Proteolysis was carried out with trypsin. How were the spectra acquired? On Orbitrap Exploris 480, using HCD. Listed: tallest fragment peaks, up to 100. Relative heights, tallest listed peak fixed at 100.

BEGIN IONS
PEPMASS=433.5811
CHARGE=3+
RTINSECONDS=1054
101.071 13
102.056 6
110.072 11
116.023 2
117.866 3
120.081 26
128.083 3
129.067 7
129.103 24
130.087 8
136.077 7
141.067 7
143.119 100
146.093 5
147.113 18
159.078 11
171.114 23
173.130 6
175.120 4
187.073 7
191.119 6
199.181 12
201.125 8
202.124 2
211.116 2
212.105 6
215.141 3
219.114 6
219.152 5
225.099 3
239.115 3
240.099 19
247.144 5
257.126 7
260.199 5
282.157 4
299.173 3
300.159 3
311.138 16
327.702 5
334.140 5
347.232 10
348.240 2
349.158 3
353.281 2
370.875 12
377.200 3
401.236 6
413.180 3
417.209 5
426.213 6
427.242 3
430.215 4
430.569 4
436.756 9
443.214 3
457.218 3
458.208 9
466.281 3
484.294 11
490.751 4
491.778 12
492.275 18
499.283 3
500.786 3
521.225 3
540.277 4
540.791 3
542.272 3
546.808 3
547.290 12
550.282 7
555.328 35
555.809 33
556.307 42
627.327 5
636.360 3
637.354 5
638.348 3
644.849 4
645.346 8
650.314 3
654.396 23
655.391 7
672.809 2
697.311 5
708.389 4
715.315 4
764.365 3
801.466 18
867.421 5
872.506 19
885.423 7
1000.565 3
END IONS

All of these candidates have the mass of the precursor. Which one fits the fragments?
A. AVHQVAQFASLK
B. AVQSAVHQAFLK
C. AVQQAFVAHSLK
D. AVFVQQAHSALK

C
Looking at matched b and y ions, we get 4 for A, 7 for B, 16 for C and 4 for D.

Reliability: 99%
Annotation: a2 = 143.12, y10-NH3^2+ = 556.31, y5 = 555.33, y10-H2O^2+ = 555.81, imm. F = 120.08, y1-H2O = 129.10, b2 = 171.11, y6 = 654.40, y8 = 872.51, y9-NH3^2+ = 492.28, y1 = 147.11, y7 = 801.47, imm. Q = 101.07, y9-H2O^2+ = 491.78, y4 = 484.29, imm. H = 110.07, y3 = 347.23, y8^2+ = 436.76, internal SL = 201.13, b6 = 645.35, y1-NH3 = 130.09, internal QQ = 257.13, y7^2+ = 401.24, internal AF-CO = 191.12, internal AF = 219.11, internal SL-CO = 173.13, internal FV-CO = 219.15, y2 = 260.20, b6-H2O = 627.33, y6^2+ = 327.70, internal FV = 247.14, internal HS = 225.10, y9 = 1000.57, y4-H2O = 466.28, b3 = 299.17, y9^2+ = 500.79